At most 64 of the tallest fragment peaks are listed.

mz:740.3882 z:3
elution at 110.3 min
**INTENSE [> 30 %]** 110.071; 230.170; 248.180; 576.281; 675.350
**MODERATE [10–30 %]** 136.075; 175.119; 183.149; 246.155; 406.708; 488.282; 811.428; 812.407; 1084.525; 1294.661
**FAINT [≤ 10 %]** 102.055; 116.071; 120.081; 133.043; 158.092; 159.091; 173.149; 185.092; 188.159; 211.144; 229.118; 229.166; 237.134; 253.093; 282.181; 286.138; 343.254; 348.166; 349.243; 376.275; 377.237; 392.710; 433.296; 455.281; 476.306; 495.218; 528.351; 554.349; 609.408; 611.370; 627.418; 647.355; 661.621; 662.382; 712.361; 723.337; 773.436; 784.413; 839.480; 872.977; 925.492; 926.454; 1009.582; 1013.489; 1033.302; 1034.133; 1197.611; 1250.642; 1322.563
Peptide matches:
1. [+229.1629]-SSGDVHLPIASDVSTFTTR [99%]
Modifications: a TMT 6/10/11-plex tag on the N-terminus | Formula: C93[13C]4H156N25[15N]O33 | Share of listed intensity explained: 66% | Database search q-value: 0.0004 | Protein: Phosphatidylinositol-binding clathrin assembly protein (Picalm, Q7M6Y3) | Organism: Mus musculus | Residues the ladder does not order: S1-D4, S14-T18
Peak annotations: Imm-H 110.071 | Imm-F 120.081 | y1-NH3 158.092 | y1 175.119 | LP-CO internal 183.149 | LP internal 211.144 | cleaved tag 230.170 | VH internal 237.134 | PIA internal 282.181 | b6(2+) 406.708 | b4 576.281 | b11(2+) 647.355 | b5 675.350 | y6 712.361 | a6 784.413 | y7 811.428 | b6 812.407 | b7 925.492 | y8 926.454 | y9 1013.489 | y10 1084.525 | y11 1197.611 | y12 1294.661

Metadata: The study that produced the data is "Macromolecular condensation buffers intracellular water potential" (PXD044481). The sample is from Mus musculus. Conditions of this sample: material: primary lung fibroblasts; tmt channels: control, hypoosmotic, hyperosmotic, low temperature, high temperature (duplicates) mixed in one run. The proteins underwent trypsin digestion. Spectra from Q Exactive, fragmentation method HCD.